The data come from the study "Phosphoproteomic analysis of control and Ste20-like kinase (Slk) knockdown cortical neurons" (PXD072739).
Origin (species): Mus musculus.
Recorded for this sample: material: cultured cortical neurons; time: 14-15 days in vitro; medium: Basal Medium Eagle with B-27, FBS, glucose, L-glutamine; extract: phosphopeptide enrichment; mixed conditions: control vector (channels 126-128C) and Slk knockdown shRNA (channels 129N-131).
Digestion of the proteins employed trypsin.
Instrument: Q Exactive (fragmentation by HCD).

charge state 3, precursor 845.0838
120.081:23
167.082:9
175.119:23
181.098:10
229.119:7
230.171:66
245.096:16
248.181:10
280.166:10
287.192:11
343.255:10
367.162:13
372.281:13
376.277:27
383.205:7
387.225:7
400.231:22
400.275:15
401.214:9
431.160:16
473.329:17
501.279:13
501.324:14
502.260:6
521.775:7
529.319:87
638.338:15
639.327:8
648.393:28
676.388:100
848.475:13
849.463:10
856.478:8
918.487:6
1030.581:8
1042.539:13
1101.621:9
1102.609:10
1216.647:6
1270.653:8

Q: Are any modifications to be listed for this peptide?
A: Yes. Present: a TMT 6/10/11-plex tag on the N-terminus, oxidation on M6 and phosphorylation on S13.

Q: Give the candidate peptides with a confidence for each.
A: (tmt)-GIEFPM(ox)ADLDALS(ph)PIHTPQR, secure

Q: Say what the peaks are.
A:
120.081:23 [imm F]
167.082:9 [?]
175.119:23 [y1]
181.098:10 [?]
229.119:7 [DL internal]
230.171:66 [whole tag]
245.096:16 [PM(ox) internal]
248.181:10 [?]
280.166:10 [?]
287.192:11 [b1]
343.255:10 [?]
367.162:13 [?]
372.281:13 [a2]
376.277:27 [?]
383.205:7 [y3-NH3]
387.225:7 [?]
400.231:22 [y3]
400.275:15 [b2]
401.214:9 [?]
431.160:16 [PM(ox)AD internal]
473.329:17 [?]
501.279:13 [y4]
501.324:14 [a3]
502.260:6 [?]
521.775:7 [?]
529.319:87 [b3]
638.338:15 [y5]
639.327:8 [?]
648.393:28 [a4]
676.388:100 [b4]
848.475:13 [y7]
849.463:10 [?]
856.478:8 [b6-CH4SO]
918.487:6 [?]
1030.581:8 [y9-H3PO4]
1042.539:13 [b8-CH4SO]
1101.621:9 [y10-H3PO4]
1102.609:10 [?]
1216.647:6 [y11-H3PO4]
1270.653:8 [b10-CH4SO]

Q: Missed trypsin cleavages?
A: Zero missed sites.

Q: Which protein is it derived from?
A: TOM1-like protein 2 (Tom1l2, Q5SRX1), residues 148 to 167.